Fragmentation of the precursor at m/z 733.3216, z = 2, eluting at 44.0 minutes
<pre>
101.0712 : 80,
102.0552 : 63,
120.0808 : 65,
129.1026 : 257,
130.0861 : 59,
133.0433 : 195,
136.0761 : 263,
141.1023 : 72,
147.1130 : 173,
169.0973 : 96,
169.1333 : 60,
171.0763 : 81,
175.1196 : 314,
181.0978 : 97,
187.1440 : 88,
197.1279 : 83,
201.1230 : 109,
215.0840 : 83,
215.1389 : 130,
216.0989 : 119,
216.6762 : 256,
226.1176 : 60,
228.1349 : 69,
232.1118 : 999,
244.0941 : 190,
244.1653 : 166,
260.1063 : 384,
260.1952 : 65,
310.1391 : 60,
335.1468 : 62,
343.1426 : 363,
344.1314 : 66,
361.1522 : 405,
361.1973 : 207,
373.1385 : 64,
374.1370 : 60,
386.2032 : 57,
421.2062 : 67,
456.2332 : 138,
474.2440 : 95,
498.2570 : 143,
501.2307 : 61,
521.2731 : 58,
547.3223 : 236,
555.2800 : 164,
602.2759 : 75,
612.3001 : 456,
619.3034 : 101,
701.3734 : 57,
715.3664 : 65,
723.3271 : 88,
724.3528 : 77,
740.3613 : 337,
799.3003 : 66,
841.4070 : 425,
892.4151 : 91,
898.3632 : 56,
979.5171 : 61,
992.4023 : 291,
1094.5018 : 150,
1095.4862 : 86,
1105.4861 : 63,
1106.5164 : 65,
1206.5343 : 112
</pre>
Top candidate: C[+57.0215]VTLC[+47.9847]TQGGHWR - very likely, 90%
Modifications: carbamidomethylation on C1 and trioxidation on C5
Elemental formula: C59H92N20O20S2
Mass error: +3.3 ppm
Intensity explained: 59%
Source protein: Bone marrow proteoglycan (Prg2, Q61878)
Species: Mus musculus
Measured neutral mass: 1464.629 Da
Order not shown by the fragments: C1-V2
Fragment ions: 101.0712 imm(Q) | 133.0433 a1 | 175.1196 y1 | 187.1440 internal-TL-CO | 197.1279 internal-TL-H2O | 201.1230 internal-VT | 215.1389 internal-TL | 232.1118 a2 | 260.1063 b2 | 343.1426 b3-H2O | 361.1522 b3 | 361.1973 y2 | 421.2062 y7²⁺ | 456.2332 b4-H2O | 474.2440 b4 | 498.2570 y3 | 555.2800 y4 | 612.3001 y5 | 723.3271 y6-NH3 | 740.3613 y6 | 841.4070 y7 | 992.4023 y8 | 1105.4861 y9 | 1206.5343 y10

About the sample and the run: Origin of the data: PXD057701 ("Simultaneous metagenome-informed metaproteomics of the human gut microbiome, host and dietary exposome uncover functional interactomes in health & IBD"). Species in the dataset: Homo sapiens and Mus musculus. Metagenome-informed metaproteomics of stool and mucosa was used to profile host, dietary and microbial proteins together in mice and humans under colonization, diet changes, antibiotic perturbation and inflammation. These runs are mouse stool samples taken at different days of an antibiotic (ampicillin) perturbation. Protein digestion was performed with trypsin. The technique used to fragment the peptides was HCD.